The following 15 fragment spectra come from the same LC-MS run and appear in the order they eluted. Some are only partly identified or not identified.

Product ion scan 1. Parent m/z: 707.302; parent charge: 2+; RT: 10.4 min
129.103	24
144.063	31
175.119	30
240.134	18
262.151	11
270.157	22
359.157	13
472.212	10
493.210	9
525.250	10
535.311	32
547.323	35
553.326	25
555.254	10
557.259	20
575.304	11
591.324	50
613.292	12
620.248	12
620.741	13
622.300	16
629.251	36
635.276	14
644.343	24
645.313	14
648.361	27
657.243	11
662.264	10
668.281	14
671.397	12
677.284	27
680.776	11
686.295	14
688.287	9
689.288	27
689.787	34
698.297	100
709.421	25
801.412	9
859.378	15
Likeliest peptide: REGEERDEESR with a sodium ion in place of a proton (+21.982 Da); the site is not settled (90%)
Protein: Filensin (BFSP1, Q12934)
Position in protein: 560-570
Neutral mass: 1412.589 Da
What each peak is:
129.103	24	?
144.063	31	?
175.119	30	y1
240.134	18	?
262.151	11	y2
270.157	22	?
359.157	13	?
472.212	10	b4
493.210	9	?
525.250	10	?
535.311	32	?
547.323	35	?
553.326	25	?
555.254	10	?
557.259	20	?
575.304	11	?
591.324	50	?
613.292	12	?
620.248	12	b10 2+
620.741	13	y10-NH3 2+
622.300	16	?
629.251	36	y10 2+
635.276	14	?
644.343	24	?
645.313	14	?
648.361	27	?
657.243	11	y5
662.264	10	?
668.281	14	?
671.397	12	?
677.284	27	?
680.776	11	?
686.295	14	?
688.287	9	?
689.288	27	?
689.787	34	?
698.297	100	precursor-H2O 2+
709.421	25	?
801.412	9	?
859.378	15	?

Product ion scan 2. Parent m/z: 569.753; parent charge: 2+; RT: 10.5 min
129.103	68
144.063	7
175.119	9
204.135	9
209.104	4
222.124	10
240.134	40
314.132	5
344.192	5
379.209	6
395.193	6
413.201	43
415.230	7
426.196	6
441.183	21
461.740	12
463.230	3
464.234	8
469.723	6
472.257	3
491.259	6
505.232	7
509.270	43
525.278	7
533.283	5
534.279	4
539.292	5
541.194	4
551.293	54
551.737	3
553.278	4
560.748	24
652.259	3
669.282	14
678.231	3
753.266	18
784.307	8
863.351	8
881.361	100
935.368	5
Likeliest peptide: EKPDQDAEGK and a sodium ion in place of a proton (+21.982 Da), position not fixed by the fragments (90%)
Protein: Brain acid soluble protein 1 (BASP1, P80723)
Position in protein: 56-65
Neutral mass: 1137.491 Da
What each peak is:
129.103	68	y1-H2O
144.063	7	?
175.119	9	?
204.135	9	y2
209.104	4	?
222.124	10	?
240.134	40	b2-H2O
314.132	5	?
344.192	5	?
379.209	6	?
395.193	6	?
413.201	43	?
415.230	7	?
426.196	6	y4
441.183	21	y8 2+
461.740	12	?
463.230	3	?
464.234	8	?
469.723	6	?
472.257	3	?
491.259	6	?
505.232	7	y9 2+
509.270	43	?
525.278	7	?
533.283	5	?
534.279	4	?
539.292	5	?
541.194	4	?
551.293	54	?
551.737	3	?
553.278	4	?
560.748	24	precursor-H2O 2+
652.259	3	y6-NH3
669.282	14	y6
678.231	3	int(PDQDAE(+21.98))
753.266	18	?
784.307	8	y7
863.351	8	y8-H2O
881.361	100	y8
935.368	5	b8

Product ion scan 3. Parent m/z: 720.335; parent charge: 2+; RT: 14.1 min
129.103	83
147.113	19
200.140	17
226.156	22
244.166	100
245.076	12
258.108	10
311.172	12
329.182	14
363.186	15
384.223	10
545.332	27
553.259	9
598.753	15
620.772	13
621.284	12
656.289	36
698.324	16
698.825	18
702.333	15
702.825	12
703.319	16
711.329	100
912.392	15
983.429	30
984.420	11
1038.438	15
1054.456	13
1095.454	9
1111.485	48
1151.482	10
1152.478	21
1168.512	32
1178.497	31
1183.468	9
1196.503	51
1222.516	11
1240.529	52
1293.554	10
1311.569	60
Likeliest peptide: KAEGAATEEEGTPK and a sodium ion in place of a proton (+21.982 Da), position not fixed by the fragments (90%)
Protein: Brain acid soluble protein 1 (BASP1, P80723)
Position in protein: 25-38
Neutral mass: 1438.655 Da
What each peak is:
129.103	83	y1-H2O
147.113	19	y1
200.140	17	b2
226.156	22	y2-H2O
244.166	100	y2
245.076	12	?
258.108	10	int(AEG)
311.172	12	b3-H2O
329.182	14	b3
363.186	15	?
384.223	10	y4-H2O
545.332	27	?
553.259	9	y5
598.753	15	b12 2+
620.772	13	y12 2+
621.284	12	?
656.289	36	y13 2+
698.324	16	?
698.825	18	?
702.333	15	?
702.825	12	?
703.319	16	?
711.329	100	precursor-H2O 2+
912.392	15	y8
983.429	30	y9
984.420	11	?
1038.438	15	b10
1054.456	13	y10
1095.454	9	b11
1111.485	48	y11
1151.482	10	?
1152.478	21	?
1168.512	32	a12
1178.497	31	b12-H2O
1183.468	9	?
1196.503	51	b12
1222.516	11	y12-H2O
1240.529	52	y12
1293.554	10	b13
1311.569	60	y13

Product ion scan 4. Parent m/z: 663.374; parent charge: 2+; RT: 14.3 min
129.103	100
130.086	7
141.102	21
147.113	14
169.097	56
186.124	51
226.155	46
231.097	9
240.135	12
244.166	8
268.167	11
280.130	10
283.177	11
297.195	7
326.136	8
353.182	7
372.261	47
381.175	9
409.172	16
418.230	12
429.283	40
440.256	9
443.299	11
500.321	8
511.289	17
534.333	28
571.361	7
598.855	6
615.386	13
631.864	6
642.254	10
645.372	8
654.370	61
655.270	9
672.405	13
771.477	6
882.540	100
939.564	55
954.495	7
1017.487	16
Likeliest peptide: unknown
Neutral mass: 1324.733 Da

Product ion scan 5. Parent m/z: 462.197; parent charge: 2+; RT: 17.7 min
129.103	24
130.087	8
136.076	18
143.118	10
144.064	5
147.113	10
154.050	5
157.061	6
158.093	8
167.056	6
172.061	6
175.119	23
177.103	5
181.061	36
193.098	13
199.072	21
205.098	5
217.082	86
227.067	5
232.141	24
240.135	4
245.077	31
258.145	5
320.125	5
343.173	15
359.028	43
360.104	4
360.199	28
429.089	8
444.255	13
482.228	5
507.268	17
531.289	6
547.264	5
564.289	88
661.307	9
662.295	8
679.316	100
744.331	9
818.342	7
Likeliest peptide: DEDGFQGR (99%)
Protein: Beta-crystallin A4 (CRYBA4, P53673)
Position in protein: 18-25
Neutral mass: 922.379 Da
Specificity: one end was not made by the enzyme
What each peak is:
129.103	24	?
130.087	8	?
136.076	18	?
143.118	10	?
144.064	5	?
147.113	10	?
154.050	5	?
157.061	6	?
158.093	8	y1-NH3
167.056	6	?
172.061	6	?
175.119	23	y1
177.103	5	int(GF-CO)
181.061	36	?
193.098	13	?
199.072	21	?
205.098	5	int(GF)
217.082	86	a2
227.067	5	b2-H2O
232.141	24	y2
240.135	4	?
245.077	31	b2
258.145	5	?
320.125	5	int(DGF)
343.173	15	y3-NH3
359.028	43	?
360.104	4	b3
360.199	28	y3
429.089	8	?
444.255	13	?
482.228	5	?
507.268	17	y4
531.289	6	?
547.264	5	y5-NH3
564.289	88	y5
661.307	9	y6-H2O
662.295	8	y6-NH3
679.316	100	y6
744.331	9	?
818.342	7	?

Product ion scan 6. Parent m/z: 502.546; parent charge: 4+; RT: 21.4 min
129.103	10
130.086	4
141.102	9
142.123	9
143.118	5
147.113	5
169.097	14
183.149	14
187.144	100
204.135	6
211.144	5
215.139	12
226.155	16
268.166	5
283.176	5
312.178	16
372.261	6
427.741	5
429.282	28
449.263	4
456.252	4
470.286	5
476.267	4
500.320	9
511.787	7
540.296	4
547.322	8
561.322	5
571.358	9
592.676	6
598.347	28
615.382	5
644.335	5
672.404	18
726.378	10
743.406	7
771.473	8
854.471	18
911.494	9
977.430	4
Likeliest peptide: unidentified
Neutral mass: 2006.155 Da

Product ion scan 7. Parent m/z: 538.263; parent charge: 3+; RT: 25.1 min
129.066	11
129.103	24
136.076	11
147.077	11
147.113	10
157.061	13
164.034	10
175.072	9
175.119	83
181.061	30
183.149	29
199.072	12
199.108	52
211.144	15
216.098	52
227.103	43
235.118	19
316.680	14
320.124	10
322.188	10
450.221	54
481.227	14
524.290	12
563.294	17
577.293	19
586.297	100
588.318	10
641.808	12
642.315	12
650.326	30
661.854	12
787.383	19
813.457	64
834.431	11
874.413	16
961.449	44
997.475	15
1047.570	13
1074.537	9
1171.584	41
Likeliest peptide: SQPEPLSSHSGLW(+31.99)R (85%)
Protein: Transmembrane protein 114 (TMEM114, B3SHH9)
Position in protein: 57-70
Neutral mass: 1611.767 Da
What each peak is:
129.066	11	?
129.103	24	?
136.076	11	?
147.077	11	int(SS-CO)
147.113	10	?
157.061	13	int(SS-H2O)
164.034	10	?
175.072	9	int(SS)
175.119	83	y1
181.061	30	?
183.149	29	int(PL-CO)
199.072	12	b2-NH3
199.108	52	int(PE-CO)
211.144	15	int(PL)
216.098	52	b2
227.103	43	int(PE)
235.118	19	?
316.680	14	?
320.124	10	?
322.188	10	?
450.221	54	?
481.227	14	y8 2+
524.290	12	?
563.294	17	y4
577.293	19	y10-H2O 2+
586.297	100	y10 2+
588.318	10	?
641.808	12	y11-H2O 2+
642.315	12	y11-H2O 2+ isotope
650.326	30	y5
661.854	12	?
787.383	19	y6
813.457	64	?
834.431	11	?
874.413	16	y7
961.449	44	y8
997.475	15	?
1047.570	13	?
1074.537	9	y9
1171.584	41	y10

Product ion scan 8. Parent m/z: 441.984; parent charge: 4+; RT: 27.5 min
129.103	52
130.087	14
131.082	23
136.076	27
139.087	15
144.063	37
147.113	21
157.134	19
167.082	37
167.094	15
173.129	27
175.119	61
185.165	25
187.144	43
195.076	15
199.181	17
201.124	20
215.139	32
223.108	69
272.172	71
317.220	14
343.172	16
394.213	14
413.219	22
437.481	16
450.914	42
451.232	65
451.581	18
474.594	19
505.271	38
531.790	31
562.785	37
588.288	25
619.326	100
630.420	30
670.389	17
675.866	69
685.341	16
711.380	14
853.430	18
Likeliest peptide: (+57.02)-QASALIDRPAPHFER (60%)
Neutral mass: 1763.907 Da
What each peak is:
129.103	52	?
130.087	14	?
131.082	23	?
136.076	27	?
139.087	15	?
144.063	37	?
147.113	21	?
157.134	19	?
167.082	37	?
167.094	15	?
173.129	27	?
175.119	61	y1
185.165	25	?
187.144	43	?
195.076	15	?
199.181	17	?
201.124	20	?
215.139	32	?
223.108	69	?
272.172	71	?
317.220	14	?
343.172	16	y5 2+
394.213	14	?
413.219	22	y10 3+
437.481	16	precursor-H2O 4+
450.914	42	y11 3+
451.232	65	y3
451.581	18	?
474.594	19	y12 3+
505.271	38	b9 2+
531.790	31	b10-H2O 2+
562.785	37	y9 2+
588.288	25	y4
619.326	100	y10 2+
630.420	30	?
670.389	17	?
675.866	69	y11 2+
685.341	16	y5
711.380	14	y12 2+
853.430	18	y7

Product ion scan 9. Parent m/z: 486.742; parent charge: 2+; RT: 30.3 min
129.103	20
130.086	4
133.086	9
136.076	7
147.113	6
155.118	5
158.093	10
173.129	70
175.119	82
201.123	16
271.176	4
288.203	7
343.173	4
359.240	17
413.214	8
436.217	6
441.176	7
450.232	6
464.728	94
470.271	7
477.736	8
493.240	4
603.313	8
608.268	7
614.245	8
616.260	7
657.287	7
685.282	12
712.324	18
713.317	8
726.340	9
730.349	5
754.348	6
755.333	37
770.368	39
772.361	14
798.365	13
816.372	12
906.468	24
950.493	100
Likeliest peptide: TVFDEAIR + a sodium ion in place of a proton (+21.982 Da) (site open) (90%)
Neutral mass: 971.469 Da
What each peak is:
129.103	20	?
130.086	4	?
133.086	9	?
136.076	7	?
147.113	6	?
155.118	5	?
158.093	10	y1-NH3
173.129	70	a2
175.119	82	y1
201.123	16	b2
271.176	4	y2-NH3
288.203	7	y2
343.173	4	?
359.240	17	y3
413.214	8	?
436.217	6	y7 2+
441.176	7	?
450.232	6	?
464.728	94	?
470.271	7	?
477.736	8	precursor-H2O 2+
493.240	4	y4-NH3
603.313	8	?
608.268	7	y5-NH3
614.245	8	b5
616.260	7	?
657.287	7	a6
685.282	12	b6
712.324	18	?
713.317	8	?
726.340	9	?
730.349	5	?
754.348	6	y6-H2O
755.333	37	y6-NH3
770.368	39	a7
772.361	14	y6
798.365	13	b7
816.372	12	?
906.468	24	?
950.493	100	?

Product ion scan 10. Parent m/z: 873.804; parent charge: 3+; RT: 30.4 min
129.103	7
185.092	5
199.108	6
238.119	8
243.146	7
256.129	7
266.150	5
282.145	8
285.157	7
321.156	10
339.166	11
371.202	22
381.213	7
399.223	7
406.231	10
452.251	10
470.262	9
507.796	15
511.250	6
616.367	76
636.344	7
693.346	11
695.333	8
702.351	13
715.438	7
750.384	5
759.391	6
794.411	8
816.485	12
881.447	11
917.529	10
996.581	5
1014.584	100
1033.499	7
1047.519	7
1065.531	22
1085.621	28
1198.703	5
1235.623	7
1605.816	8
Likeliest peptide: (+57.02)-GKGAPPAGTSPSPGTTLAPTTVPITSAK (65%); GK(+57.02)GAPPAGTSPSPGTTLAPTTVPITSAK (5%)
The doubt is over which residue is modified.
Neutral mass: 2618.390 Da
What each peak is (top candidate):
129.103	7	y1-H2O
185.092	5	int(SP)
199.108	6	int(PT)
238.119	8	int(PGT-H2O)
243.146	7	b2
256.129	7	int(PGT)
266.150	5	int(APP)
282.145	8	int(PSP)
285.157	7	?
321.156	10	?
339.166	11	int(PSPG)
371.202	22	b4
381.213	7	?
399.223	7	int(PTTV)
406.231	10	y4
452.251	10	?
470.262	9	int(PGTTL)
507.796	15	y10 2+
511.250	6	int(PPAGTS)
616.367	76	y6
636.344	7	b7
693.346	11	?
695.333	8	?
702.351	13	b16-H2O 2+
715.438	7	y7
750.384	5	?
759.391	6	b17-NH3 2+
794.411	8	b9
816.485	12	y8
881.447	11	b10
917.529	10	y9
996.581	5	y10-H2O
1014.584	100	y10
1033.499	7	?
1047.519	7	b12-H2O
1065.531	22	b12
1085.621	28	y11
1198.703	5	y12
1235.623	7	?
1605.816	8	b18

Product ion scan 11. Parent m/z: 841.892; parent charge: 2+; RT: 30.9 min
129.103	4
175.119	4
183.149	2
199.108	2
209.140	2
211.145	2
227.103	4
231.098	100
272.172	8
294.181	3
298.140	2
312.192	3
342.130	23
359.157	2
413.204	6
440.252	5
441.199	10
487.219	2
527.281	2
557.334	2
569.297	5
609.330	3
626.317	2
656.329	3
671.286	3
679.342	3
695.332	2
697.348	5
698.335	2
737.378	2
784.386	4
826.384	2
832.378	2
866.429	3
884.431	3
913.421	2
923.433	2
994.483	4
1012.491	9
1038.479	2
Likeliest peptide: EVSPLTQEGAPEDVPD (85%)
Protein: Filensin (BFSP1, Q12934)
Position in protein: 418-433
Neutral mass: 1681.769 Da
Specificity: one end was not made by the enzyme
What each peak is:
129.103	4	?
175.119	4	?
183.149	2	int(PL-CO)
199.108	2	int(PE-CO)
209.140	2	?
211.145	2	int(PL)
227.103	4	int(PE)
231.098	100	y2
272.172	8	?
294.181	3	int(PLT-H2O)
298.140	2	b3-H2O
312.192	3	int(PLT)
342.130	23	int(PED)
359.157	2	int(TQE)
413.204	6	b4
440.252	5	int(PLTQ)
441.199	10	int(PEDV)
487.219	2	?
527.281	2	?
557.334	2	?
569.297	5	?
609.330	3	?
626.317	2	?
656.329	3	?
671.286	3	y6
679.342	3	?
695.332	2	?
697.348	5	?
698.335	2	?
737.378	2	b7-H2O
784.386	4	?
826.384	2	?
832.378	2	?
866.429	3	b8-H2O
884.431	3	b8
913.421	2	?
923.433	2	b9-H2O
994.483	4	b10-H2O
1012.491	9	b10
1038.479	2	?

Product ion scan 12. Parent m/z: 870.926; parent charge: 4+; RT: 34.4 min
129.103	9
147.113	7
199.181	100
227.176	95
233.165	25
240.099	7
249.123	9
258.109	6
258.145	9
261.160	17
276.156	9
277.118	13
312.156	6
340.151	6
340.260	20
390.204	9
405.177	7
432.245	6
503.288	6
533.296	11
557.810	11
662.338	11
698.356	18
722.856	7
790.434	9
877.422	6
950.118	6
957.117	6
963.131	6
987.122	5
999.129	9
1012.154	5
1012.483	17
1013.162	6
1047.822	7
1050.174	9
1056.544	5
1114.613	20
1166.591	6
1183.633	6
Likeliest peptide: IIIFEQENFQGHSHELNGP(+15.99)C(+57.02)PNLKETGVEK (25%); IIIFEQENFQGH(+15.99)SHELNGPC(+57.02)PNLKETGVEK (5%); IIIFEQENFQGHSH(+15.99)ELNGPC(+57.02)PNLKETGVEK (5%)
The doubt is over which residue is modified.
Neutral mass: 3479.675 Da
What each peak is (top candidate):
129.103	9	y1-H2O
147.113	7	y1
199.181	100	a2
227.176	95	b2
233.165	25	int(IF-CO)
240.099	7	int(EQ-H2O)
249.123	9	int(FE-CO)
258.109	6	int(EQ)
258.145	9	y2-H2O
261.160	17	int(IF)
276.156	9	y2
277.118	13	int(FE)
312.156	6	?
340.151	6	?
340.260	20	b3
390.204	9	int(IFE)
405.177	7	int(FEQ)
432.245	6	y4
503.288	6	int(IIFE)
533.296	11	y5
557.810	11	y10 2+
662.338	11	y6
698.356	18	?
722.856	7	y13 2+
790.434	9	y7
877.422	6	?
950.118	6	?
957.117	6	?
963.131	6	?
987.122	5	?
999.129	9	?
1012.154	5	?
1012.483	17	?
1013.162	6	?
1047.822	7	y27 3+
1050.174	9	?
1056.544	5	?
1114.613	20	y10
1166.591	6	?
1183.633	6	?

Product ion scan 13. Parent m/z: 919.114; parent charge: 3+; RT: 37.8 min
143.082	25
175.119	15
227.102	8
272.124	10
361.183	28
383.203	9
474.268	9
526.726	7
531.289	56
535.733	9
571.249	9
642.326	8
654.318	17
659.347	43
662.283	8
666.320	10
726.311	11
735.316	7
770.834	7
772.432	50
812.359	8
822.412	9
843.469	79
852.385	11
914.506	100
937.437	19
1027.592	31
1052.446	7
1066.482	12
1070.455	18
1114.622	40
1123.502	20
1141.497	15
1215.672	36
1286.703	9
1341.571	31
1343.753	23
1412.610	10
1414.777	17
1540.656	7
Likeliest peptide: AAEPERPADEGW(+31.99)AGATSLAALQGLGER (90%)
Protein: Filensin (BFSP1, Q12934)
Position in protein: 24-50
Neutral mass: 2754.320 Da
What each peak is:
143.082	25	b2
175.119	15	y1
227.102	8	int(EP)
272.124	10	b3
361.183	28	y3
383.203	9	int(PER)
474.268	9	y4
526.726	7	?
531.289	56	y5
535.733	9	?
571.249	9	?
642.326	8	y6-NH3
654.318	17	b6
659.347	43	y6
662.283	8	b12-H2O 2+
666.320	10	int(PERPAD)
726.311	11	b14-H2O 2+
735.316	7	b14 2+
770.834	7	b15 2+
772.432	50	y7
812.359	8	b16-H2O 2+
822.412	9	b8
843.469	79	y8
852.385	11	?
914.506	100	y9
937.437	19	b9
1027.592	31	y10
1052.446	7	?
1066.482	12	b10
1070.455	18	?
1114.622	40	y11
1123.502	20	b11
1141.497	15	?
1215.672	36	y12
1286.703	9	y13
1341.571	31	b12
1343.753	23	?
1412.610	10	b13
1414.777	17	y15
1540.656	7	b15

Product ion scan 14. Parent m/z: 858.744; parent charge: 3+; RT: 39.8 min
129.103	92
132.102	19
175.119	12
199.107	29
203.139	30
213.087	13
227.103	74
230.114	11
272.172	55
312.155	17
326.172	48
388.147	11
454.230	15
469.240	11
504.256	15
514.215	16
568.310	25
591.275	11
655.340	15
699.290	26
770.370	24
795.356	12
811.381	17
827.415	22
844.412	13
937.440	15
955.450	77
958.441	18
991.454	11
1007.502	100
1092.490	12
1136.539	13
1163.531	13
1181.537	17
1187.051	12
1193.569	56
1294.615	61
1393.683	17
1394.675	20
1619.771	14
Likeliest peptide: GAKPDVSNGQPEVTGEPVELNTQAL with an aluminium ion in place of three protons (+23.958 Da); the site is not settled (40%)
Neutral mass: 2573.210 Da
What each peak is:
129.103	92	?
132.102	19	y1
175.119	12	?
199.107	29	?
203.139	30	y2
213.087	13	?
227.103	74	?
230.114	11	?
272.172	55	?
312.155	17	?
326.172	48	?
388.147	11	?
454.230	15	?
469.240	11	b5
504.256	15	?
514.215	16	?
568.310	25	b6
591.275	11	?
655.340	15	b7
699.290	26	?
770.370	24	?
795.356	12	?
811.381	17	?
827.415	22	?
844.412	13	?
937.440	15	b10-NH3
955.450	77	?
958.441	18	b19 2+
991.454	11	?
1007.502	100	?
1092.490	12	?
1136.539	13	?
1163.531	13	b12-NH3
1181.537	17	?
1187.051	12	?
1193.569	56	?
1294.615	61	?
1393.683	17	?
1394.675	20	y13
1619.771	14	?

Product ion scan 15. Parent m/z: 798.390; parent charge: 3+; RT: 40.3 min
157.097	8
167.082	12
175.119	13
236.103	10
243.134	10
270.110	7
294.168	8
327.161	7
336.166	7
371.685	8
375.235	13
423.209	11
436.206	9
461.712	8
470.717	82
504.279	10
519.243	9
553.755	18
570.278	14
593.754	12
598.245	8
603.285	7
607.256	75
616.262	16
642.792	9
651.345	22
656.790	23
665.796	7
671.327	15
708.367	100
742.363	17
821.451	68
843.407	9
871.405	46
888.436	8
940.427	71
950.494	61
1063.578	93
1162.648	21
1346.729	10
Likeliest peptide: RHEFTAEC(+57.02)P(+15.99)SVLELGFETVR (75%)
Neutral mass: 2392.148 Da
What each peak is:
157.097	8	?
167.082	12	?
175.119	13	y1
236.103	10	?
243.134	10	int(LE)
270.110	7	?
294.168	8	b2
327.161	7	b5-H2O 2+
336.166	7	b5 2+
371.685	8	b6 2+
375.235	13	y3
423.209	11	b3
436.206	9	b7 2+
461.712	8	?
470.717	82	?
504.279	10	y4
519.243	9	?
553.755	18	?
570.278	14	b4
593.754	12	?
598.245	8	?
603.285	7	?
607.256	75	b10-H2O 2+
616.262	16	b10 2+
642.792	9	?
651.345	22	y5
656.790	23	b11-H2O 2+
665.796	7	b11 2+
671.327	15	b5
708.367	100	y6
742.363	17	b6
821.451	68	y7
843.407	9	b14 2+
871.405	46	b7
888.436	8	?
940.427	71	?
950.494	61	y8
1063.578	93	y9
1162.648	21	y10
1346.729	10	?

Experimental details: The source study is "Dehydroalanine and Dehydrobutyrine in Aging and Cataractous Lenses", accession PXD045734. Material from Homo sapiens was analysed. The study quantifies dehydroalanine and dehydrobutyrine modifications on human lens proteins as a function of donor age and age-related nuclear cataract. Lenses from donors of different age groups, with or without cataract, were dissected into regions and fractionated by solubility before label-free proteomics. Conditions of this sample: material: lens fiber cells; extract: urea-insoluble fraction. The protein sample was treated with trypsin for digestion. Instrument used: Q Exactive. Fragmentation used: HCD.